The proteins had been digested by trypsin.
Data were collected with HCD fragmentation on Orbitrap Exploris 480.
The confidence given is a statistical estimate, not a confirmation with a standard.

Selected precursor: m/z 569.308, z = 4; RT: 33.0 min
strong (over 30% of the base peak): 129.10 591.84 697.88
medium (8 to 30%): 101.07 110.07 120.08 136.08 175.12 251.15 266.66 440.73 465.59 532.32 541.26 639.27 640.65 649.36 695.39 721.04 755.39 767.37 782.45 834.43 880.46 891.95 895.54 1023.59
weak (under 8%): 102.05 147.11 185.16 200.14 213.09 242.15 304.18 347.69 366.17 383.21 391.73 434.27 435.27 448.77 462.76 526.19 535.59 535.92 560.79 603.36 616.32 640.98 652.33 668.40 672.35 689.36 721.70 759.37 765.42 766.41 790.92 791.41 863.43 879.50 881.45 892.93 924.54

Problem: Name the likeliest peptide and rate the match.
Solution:
#1 LKLHDSADPDFRLYAPLFR [99%]

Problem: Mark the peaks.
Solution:
110.07	imm(H)
120.08	imm(F)
136.08	imm(Y)
175.12	y1
213.09	int DP
251.15	int LH
266.66	y4++
304.18	b5++
347.69	b6++
435.27	y3
440.73	b8++
465.59	y11+++
532.32	y4
591.84	y9++
603.36	y5
640.65	y16+++
649.36	y10++
689.36	b12-H2O++
697.88	y11++
721.04	y18+++
755.39	y12++
765.42	b7
790.92	y13++
834.43	y14++
863.43	b8-NH3
879.50	y7
880.46	b8
891.95	y15++

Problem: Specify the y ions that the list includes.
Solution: y1, y3, y4, y5, y7, y9, y10, y11, y12, y13, y14, y15, y16 and y18.

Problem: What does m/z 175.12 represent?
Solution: The peak at m/z 175.12 belongs to y1, i.e. the last residue (R), charge 1+.